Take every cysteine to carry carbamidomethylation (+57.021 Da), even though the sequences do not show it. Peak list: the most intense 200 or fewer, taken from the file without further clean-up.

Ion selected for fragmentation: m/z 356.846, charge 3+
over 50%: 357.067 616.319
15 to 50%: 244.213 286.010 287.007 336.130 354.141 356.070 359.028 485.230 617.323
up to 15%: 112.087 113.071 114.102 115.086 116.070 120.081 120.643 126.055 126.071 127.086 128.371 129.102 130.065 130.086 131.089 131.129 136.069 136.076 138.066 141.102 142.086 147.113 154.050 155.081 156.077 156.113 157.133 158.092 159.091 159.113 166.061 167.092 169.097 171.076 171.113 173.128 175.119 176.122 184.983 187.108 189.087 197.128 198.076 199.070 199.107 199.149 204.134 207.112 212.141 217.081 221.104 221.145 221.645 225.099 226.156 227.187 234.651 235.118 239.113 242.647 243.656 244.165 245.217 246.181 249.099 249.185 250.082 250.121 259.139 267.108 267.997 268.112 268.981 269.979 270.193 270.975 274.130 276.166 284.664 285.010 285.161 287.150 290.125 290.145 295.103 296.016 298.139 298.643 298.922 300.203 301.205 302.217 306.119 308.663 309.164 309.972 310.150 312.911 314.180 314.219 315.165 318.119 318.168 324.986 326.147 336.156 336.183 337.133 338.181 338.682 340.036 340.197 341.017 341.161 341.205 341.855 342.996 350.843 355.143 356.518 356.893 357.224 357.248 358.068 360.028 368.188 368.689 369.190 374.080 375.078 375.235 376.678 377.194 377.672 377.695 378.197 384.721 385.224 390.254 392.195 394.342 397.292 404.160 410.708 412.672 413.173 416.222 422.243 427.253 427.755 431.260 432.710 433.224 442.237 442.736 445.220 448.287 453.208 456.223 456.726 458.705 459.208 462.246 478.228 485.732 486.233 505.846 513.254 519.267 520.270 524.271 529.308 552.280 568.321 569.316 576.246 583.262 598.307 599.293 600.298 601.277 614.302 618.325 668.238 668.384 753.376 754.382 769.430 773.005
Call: VSEHPGWTR
Confidence in the match: 99%
Calculated mass: 1067.5148 Da
Backbone bonds with an ion: 8 of 8
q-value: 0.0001
Identified fragments: y5+ = 616.319, y5+ 13C = 617.323, int SEH = 354.141, y8++ = 485.230, int SEH-H2O = 336.130, y6++ = 377.194, y4+ = 519.267, y6-H2O++ = 368.188, y1+ = 175.119, y5++ = 308.663, y8++ 13C = 485.732, y6++ 13C = 377.695, y6+ = 753.376, y6-H2O++ 13C = 368.689, y5+ 13C2 = 618.325, y5-NH3+ = 599.293, y4+ 13C = 520.270, a2+ = 159.113, y3+ = 462.246, immonium R-NH3 = 112.087, int SEH 13C = 355.143, int SEH-H2O 13C = 337.133, y6-H2O++ 13C2 = 369.190, b2+ = 187.108, y6+ 13C = 754.382, y1-NH3+ = 158.092, int PGW = 341.161, immonium W = 159.091, y2-NH3+ = 259.139, y2+ = 276.166, y8++ 13C2 = 486.233, y5++ 13C = 309.164, b4+ = 453.208, precursor-H2O+++ = 350.843, y5-H2O+ = 598.307, y7-H2O++ = 432.710, y1+ 13C = 176.122, y5-NH3+ 13C = 600.298, y3-NH3+ = 445.220, y6++ 13C2 = 378.197, b3-H2O+ = 298.139, b2-H2O+ = 169.097

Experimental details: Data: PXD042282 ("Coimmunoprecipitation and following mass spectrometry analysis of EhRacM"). Derived from Entamoeba histolytica HM-1:IMSS. Experimental condition: strain: HM-1:IMSS; material: trophozoites; genotype: empty vector (pEhEx-HA mock); treatment: DSP crosslinking; medium: BIS medium; extract: anti-HA co-immunoprecipitation eluate. Cleaved with trypsin. Acquired on Orbitrap Fusion Lumos.